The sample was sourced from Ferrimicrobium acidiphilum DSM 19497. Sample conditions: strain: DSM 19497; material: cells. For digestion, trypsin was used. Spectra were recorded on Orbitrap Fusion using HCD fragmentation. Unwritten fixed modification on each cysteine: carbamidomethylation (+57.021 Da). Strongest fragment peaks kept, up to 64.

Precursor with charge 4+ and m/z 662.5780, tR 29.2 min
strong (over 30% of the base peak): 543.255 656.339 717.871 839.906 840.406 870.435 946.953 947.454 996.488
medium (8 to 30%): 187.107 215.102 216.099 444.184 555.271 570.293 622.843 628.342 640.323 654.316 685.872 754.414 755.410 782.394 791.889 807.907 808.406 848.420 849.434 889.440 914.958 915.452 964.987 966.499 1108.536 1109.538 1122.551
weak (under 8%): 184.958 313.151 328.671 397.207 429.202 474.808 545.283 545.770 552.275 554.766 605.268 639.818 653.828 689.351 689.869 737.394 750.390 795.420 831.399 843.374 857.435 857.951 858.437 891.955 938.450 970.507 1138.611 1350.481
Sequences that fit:
1. RGDDVIVDVDEGVRPETTM(+15.99)ESLAK: 90%
Modifications: oxidation on M19
Precursor mass error: +0.8 ppm
Intensity explained: 75%
Bonds covered: 11 of 23
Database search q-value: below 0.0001
Measured neutral mass: 2646.283 Da
Order not fixed by the main ion series: R1-D4, P15-K24
Interpreted peaks:
1122.551,y10
639.818,y11²⁺
689.351,y12²⁺
717.871,y13²⁺
782.394,y14²⁺
839.906,y15²⁺
889.440,y16²⁺
946.953,y17²⁺
996.488,y18²⁺
444.184,b4
543.255,b5
656.339,b6
328.671,b6²⁺
755.410,b7
870.435,b8
685.872,y13-CH4SO²⁺
750.390,y14-CH4SO²⁺
807.907,y15-CH4SO²⁺
831.399,y15-NH3²⁺
857.435,y16-CH4SO²⁺
914.958,y17-CH4SO²⁺
938.450,y17-NH3²⁺
737.394,b7-H2O
628.342,a6
187.107,DV-CO internal
215.102,DV internal
429.202,VDVD internal
640.323,y11²⁺+i
808.406,y15-CH4SO²⁺+i
840.406,y15²⁺+i
915.452,y17-CH4SO²⁺+i
947.454,y17²⁺+i